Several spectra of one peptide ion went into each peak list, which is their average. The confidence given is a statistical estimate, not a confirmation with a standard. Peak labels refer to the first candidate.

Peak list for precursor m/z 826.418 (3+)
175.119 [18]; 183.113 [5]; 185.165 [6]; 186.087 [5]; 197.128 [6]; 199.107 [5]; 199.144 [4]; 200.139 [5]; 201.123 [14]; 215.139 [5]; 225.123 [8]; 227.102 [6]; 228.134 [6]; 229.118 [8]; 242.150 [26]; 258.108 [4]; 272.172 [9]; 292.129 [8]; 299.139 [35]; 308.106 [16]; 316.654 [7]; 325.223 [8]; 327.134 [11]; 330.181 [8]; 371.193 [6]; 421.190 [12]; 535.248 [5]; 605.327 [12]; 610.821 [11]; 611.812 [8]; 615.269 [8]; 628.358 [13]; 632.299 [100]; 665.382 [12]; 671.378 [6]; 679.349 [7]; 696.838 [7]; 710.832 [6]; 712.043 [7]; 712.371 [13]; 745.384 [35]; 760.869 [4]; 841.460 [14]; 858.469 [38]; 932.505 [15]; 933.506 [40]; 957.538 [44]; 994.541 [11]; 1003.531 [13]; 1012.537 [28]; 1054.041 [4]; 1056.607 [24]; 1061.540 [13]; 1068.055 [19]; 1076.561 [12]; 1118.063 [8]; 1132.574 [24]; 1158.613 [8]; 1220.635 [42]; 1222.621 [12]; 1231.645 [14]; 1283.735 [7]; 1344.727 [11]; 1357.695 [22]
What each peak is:
| m/z | ion |
|---|---|
| 175.119 | y1 |
| 535.248 | y5 |
| 632.299 | y6 |
| 316.654 | y6^2 |
| 745.384 | y7 |
| 858.469 | y8 |
| 957.538 | y9 |
| 1056.607 | y10 |
| 1054.041 | y19^2 |
| 242.150 | b2 |
| 371.193 | b3 |
| 225.123 | b2-17 |
Assignment: LQEDESFTN[Deamidated]KN[Deamidated]IVVILPSSGER, 0.90
Chemical formula: C107H173N27O40
Bonds covered: 9 of 21
Protein match: Cysteine synthase A (cysK, P0ABK5)
Protein positions: 284-305

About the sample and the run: The biological source of the sample is Escherichia coli. These are HCD spectra.